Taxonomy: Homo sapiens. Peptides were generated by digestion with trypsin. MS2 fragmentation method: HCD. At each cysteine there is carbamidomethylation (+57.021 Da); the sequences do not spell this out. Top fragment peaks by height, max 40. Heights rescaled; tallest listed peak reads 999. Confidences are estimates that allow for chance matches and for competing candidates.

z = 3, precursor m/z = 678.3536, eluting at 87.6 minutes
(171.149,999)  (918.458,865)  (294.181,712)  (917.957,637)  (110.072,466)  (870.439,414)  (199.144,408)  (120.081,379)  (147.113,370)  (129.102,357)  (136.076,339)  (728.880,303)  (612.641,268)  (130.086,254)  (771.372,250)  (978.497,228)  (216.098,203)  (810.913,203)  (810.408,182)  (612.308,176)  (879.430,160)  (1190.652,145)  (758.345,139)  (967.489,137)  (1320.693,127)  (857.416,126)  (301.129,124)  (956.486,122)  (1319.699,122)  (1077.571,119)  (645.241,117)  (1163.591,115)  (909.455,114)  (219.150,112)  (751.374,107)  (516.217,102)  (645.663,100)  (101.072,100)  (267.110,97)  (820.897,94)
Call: VVSQYHELVVQARDDFK
Est. probability: 0.99
Other candidates: n/a
Modified residues: none | Elemental formula: C91H141N25O28 | Backbone bonds with an ion: 12 of 16 | Protein match: MICOS complex subunit MIC60 (IMMT, Q16891) | Residues: 354-370 | Precursor neutral mass: 2032.039 Da | Stretches of unproven order: S3-Q4, A12-D15
What each peak is: imm(Q) 101.072; imm(H) 110.072; imm(F) 120.081; y1-H2O 129.102; y1-NH3 130.086; imm(Y) 136.076; y1 147.113; a2 171.149; b2 199.144; SQ internal 216.098; HE internal 267.110; y2 294.181; YH internal 301.129; SQYH internal 516.217; y15+++ 612.308; y15+++ iso1 612.641; y12++ 728.880; y6 751.374; y13++ 810.408; y13++ iso1 810.913; b15++ 870.439; y7 879.430; y15++ 917.957; y15++ iso1 918.458; b8 956.486; y16++ 967.489; y8 978.497; y9 1077.571; y10 1190.652; y11 1319.699; y11 iso1 1320.693